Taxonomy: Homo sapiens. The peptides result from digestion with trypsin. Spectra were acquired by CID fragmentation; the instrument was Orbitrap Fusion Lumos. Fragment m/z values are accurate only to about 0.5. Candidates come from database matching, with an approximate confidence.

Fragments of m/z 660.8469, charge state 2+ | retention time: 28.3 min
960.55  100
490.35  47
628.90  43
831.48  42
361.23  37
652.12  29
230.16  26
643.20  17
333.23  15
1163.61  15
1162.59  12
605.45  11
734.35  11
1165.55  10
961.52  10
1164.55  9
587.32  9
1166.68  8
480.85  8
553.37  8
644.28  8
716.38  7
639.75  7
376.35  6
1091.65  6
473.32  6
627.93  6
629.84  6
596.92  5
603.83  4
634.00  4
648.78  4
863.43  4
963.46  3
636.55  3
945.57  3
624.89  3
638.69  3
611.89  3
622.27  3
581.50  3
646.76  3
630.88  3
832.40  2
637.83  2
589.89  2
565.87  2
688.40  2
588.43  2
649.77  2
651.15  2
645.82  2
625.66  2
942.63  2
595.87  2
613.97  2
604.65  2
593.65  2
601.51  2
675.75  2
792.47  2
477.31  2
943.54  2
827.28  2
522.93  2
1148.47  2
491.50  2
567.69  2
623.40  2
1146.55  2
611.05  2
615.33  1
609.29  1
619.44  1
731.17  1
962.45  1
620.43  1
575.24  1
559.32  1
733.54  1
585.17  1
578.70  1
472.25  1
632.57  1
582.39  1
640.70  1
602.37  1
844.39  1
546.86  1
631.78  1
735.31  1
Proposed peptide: [TMT6plex]-MPEEDNK[TMT6plex] [99%]
Chemical formula: C50[13C]8H95N11[15N]2O19S
Theoretical neutral mass: 1319.6797 Da
Mass error: -0.3 ppm
Protein: FSD1-like protein (FSD1L, Q9BXM9)
Organism: Homo sapiens
Neutral mass: 1319.679 Da
Ion assignments:
333.23,a1+
361.23,b1+
376.35,y1+
473.32,y2-NH3+
480.85,y6++
490.35,y2+
491.50,y2+ isotope
587.32,b3+
605.45,y3+
652.12,p-H2O++
688.40,a4+
734.35,y4+
735.31,y4+ isotope
831.48,b5+
832.40,b5+ isotope
863.43,y5+
945.57,b6+
960.55,y6+
961.52,y6+ isotope